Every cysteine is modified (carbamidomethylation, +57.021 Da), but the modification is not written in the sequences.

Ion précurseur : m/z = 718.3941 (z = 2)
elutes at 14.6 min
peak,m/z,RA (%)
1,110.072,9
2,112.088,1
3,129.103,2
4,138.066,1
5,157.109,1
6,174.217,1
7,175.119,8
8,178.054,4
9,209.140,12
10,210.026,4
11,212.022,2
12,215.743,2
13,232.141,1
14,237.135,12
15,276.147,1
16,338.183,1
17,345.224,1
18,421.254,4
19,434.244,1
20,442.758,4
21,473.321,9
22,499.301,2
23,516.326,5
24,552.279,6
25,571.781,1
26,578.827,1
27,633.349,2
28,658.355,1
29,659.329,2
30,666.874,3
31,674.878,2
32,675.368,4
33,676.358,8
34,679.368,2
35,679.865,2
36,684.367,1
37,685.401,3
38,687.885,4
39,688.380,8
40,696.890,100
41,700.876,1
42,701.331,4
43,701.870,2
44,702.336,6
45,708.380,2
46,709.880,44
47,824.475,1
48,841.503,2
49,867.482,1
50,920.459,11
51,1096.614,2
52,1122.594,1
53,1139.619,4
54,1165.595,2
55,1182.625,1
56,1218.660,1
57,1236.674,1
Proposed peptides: {"HVTVDRPDK[Carbamyl]LGR": "90%"}
Formula: C60H102N22O19; Error: +3.1 ppm; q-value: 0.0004; Protein: ATP-dependent zinc metalloprotease FtsH (ftsH, A0A0S4KPD8); Residues: 329-340; Taxon: Candidatus Nitrospira; Measured neutral mass: 1434.774 Da
Peak assignments: prec-NH3++ (709.880), b2 (237.135), a2 (209.140), b8 (920.459), imm. H (110.072), y1 (175.119), b5 (552.279), y4 (516.326), y7++ (442.758), y4-NH3 (499.301), b6 (708.380), imm. R-NH3 (112.088), y10-NH3 (1182.625), y1-H2O (157.109), y7-NH3 (867.482), b3 (338.183), y2 (232.141), y7-NH3++ (434.244), y3 (345.224)

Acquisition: The sample was prepared from Candidatus Nitrospira inopinata. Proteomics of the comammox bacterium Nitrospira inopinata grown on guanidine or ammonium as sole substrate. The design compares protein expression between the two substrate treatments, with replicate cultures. Digestion was done with trypsin. Spectra were recorded on Q Exactive HF using HCD fragmentation.